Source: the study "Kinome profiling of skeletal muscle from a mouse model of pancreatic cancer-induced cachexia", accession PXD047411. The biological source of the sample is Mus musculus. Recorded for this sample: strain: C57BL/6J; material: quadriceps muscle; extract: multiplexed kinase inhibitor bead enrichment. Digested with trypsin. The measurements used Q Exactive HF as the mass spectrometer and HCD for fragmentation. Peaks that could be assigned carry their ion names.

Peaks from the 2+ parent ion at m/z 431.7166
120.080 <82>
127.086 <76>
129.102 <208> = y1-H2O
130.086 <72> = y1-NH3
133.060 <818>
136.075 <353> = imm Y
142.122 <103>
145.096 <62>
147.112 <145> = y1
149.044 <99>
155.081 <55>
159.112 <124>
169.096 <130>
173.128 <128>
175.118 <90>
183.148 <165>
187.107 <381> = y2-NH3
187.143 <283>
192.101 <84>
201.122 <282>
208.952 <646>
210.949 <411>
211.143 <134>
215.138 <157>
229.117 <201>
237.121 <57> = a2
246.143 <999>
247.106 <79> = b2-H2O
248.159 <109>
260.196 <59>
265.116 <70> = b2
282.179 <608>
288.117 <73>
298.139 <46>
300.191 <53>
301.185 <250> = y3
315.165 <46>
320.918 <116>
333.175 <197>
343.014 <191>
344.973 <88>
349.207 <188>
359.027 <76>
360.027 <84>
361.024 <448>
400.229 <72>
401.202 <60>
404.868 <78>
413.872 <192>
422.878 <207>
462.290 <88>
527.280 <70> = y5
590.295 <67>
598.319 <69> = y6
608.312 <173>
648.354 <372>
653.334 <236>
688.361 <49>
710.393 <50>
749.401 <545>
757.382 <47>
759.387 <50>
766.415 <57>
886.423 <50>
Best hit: YTAPEPGK (prob. 55%); else none of these (prob. 45%)
Observed mass: 861.419 Da